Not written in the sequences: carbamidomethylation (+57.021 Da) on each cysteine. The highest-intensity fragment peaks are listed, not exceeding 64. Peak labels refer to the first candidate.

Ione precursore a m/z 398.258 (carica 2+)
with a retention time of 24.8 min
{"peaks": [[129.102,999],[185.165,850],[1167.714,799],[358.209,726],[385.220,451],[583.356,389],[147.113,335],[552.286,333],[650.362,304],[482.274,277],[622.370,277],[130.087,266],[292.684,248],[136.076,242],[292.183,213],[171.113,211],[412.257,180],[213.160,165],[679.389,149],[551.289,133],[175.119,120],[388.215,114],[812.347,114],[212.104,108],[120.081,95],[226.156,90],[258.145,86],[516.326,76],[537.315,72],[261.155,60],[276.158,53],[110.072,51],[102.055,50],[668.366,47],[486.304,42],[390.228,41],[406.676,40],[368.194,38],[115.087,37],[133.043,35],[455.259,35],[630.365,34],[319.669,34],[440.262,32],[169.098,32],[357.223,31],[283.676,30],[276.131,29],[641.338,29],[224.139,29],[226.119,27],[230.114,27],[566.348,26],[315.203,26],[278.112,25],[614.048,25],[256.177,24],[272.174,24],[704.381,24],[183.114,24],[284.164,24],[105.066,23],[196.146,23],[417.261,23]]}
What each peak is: 147.11 is y1 +K, 261.16 is y2 +N, 358.21 is y3 +P, 486.30 is y4 +K, 583.36 is y5 +P, 292.18 is y5++, 213.16 is b2 +LV, 129.10 is y1-H2O, 130.09 is y1-NH3, 185.17 is a2
Suggested sequence: LVPKPNK
Confidence: 98%
Molecular formula: C37H66N10O9
Calculated monoisotopic mass: 794.5014 Da
Intensity explained: 42%
Neutral mass: 794.501 Da
Order taken from the database: L1-V2
Probably mixed in: RVEPPAK, charge 2, m/z 398.74; its peaks: 256.18 is b2, 315.20 is y3, 385.22 is b3, 412.26 is y4, 482.27 is b4, 650.36 is b6

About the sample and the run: This sample is of Drosophila melanogaster origin. Recorded for this sample: strain: w1118; material: sperm from seminal vesicles; time: 7 days old; medium: cornmeal medium. Cleaved with trypsin. Acquired on Q Exactive.